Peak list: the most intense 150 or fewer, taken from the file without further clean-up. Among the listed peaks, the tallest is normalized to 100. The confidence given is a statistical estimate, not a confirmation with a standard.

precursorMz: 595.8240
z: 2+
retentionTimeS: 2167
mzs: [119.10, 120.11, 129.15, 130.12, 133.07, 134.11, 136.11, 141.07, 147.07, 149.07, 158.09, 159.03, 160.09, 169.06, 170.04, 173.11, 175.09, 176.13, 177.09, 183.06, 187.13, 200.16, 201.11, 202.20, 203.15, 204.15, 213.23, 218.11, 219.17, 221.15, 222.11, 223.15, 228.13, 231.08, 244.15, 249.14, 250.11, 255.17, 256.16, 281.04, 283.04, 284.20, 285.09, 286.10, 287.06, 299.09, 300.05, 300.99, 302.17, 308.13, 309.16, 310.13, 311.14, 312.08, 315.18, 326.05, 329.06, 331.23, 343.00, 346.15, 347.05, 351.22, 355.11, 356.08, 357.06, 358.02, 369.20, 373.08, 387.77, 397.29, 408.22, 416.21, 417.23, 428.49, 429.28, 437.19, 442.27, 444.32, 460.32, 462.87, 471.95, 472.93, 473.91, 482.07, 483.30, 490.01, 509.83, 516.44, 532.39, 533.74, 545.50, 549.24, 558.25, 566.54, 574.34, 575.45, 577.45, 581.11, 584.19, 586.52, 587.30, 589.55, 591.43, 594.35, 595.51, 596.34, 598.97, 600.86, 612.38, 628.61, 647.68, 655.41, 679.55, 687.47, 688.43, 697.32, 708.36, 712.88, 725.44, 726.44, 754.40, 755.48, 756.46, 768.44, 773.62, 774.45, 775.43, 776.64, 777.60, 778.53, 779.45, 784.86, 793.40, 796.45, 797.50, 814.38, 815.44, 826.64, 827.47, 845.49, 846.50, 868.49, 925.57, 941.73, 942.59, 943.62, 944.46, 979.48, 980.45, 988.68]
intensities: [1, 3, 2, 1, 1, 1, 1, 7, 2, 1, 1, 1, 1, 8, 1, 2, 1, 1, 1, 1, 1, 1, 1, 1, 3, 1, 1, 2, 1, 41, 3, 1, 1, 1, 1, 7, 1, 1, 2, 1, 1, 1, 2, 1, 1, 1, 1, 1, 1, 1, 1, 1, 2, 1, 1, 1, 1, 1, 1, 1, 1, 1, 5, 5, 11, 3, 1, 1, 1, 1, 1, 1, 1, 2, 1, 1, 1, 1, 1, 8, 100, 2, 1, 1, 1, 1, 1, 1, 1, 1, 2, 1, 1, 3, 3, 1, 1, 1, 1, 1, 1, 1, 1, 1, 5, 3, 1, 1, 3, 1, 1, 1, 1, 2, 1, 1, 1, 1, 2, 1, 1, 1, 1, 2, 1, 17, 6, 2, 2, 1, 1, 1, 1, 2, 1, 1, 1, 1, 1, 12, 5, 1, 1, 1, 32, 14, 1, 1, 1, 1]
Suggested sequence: TFPASLNELAK
Probability: 99%
PTMs: none; Theoretical neutral mass: 1189.6343 Da; Intensity explained: 60%; From protein: Adenylosuccinate synthetase (purA, B8I5L3); Taxon: Ruminiclostridium cellulolyticum
Interpreted peaks:
147.07,y1
574.34,y5
687.47,y6
774.45,y7
845.49,y8
942.59,y9
471.95,y9++
249.14,b2
462.87,y9-H2O++
221.15,a2
120.11,F immonium
575.45,y5 isotope
688.43,y6 isotope
775.43,y7 isotope
846.50,y8 isotope
943.62,y9 isotope

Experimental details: Sample conditions: organism: Ruminiclostridium cellulolyticum + Desulfovibrio vulgaris + Methanospirillum hungatei + Methanosaeta concilii; strain: H10 + Hildenborough + JF-1 + GP6; material: cells (quad-culture cell pellet); medium: modified VM medium with 10 g/L cellulose. Enzymatic digestion was performed using trypsin. Spectra were acquired by HCD fragmentation; the instrument was LTQ Orbitrap Elite. Fragments were measured at unit resolution, so match them within 0.5 m/z.